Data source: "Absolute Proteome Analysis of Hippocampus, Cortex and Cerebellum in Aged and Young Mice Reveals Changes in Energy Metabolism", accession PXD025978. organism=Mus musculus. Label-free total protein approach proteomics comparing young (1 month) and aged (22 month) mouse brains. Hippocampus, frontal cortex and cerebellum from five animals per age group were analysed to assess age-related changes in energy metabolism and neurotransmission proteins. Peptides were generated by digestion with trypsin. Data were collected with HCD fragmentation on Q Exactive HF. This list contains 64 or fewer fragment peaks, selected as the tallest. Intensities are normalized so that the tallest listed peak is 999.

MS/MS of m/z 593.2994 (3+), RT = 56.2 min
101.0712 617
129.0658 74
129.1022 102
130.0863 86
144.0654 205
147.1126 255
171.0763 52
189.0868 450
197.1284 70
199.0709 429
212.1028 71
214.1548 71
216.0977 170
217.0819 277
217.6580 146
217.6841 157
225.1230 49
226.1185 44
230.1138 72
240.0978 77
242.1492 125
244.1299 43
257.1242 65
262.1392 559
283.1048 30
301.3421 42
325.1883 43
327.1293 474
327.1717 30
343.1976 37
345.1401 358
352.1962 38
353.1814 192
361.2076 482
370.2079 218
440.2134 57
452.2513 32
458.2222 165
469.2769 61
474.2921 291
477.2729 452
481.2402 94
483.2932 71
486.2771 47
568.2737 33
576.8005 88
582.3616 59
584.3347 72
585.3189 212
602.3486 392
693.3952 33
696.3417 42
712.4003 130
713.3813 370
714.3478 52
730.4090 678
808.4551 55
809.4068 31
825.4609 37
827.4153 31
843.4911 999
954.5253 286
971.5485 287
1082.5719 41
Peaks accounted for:
147.1126 y1 +K
262.1392 y2 +D
189.0868 y3++ +D
217.0819 b2 +ES
345.1401 b3 +Q
458.2222 b4 +L
129.1022 y1-H2O
130.0863 y1-NH3
244.1299 y2-H2O
568.2737 y10-NH3++
199.0709 b2-H2O
327.1293 b3-H2O
440.2134 b4-H2O
101.0712 imm Q
Sequence: ESQLPALAIYESVDDK (90%)
Mods: none
Elemental formula: C78H124N18O29
Calculated mass: 1776.8782 Da
Mass error: -1.0 ppm
Matched intensity: 34%
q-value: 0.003
Protein's organism: Mus musculus
Measured neutral mass: 1776.876 Da
Order taken from the database: E1-S2, P5-V13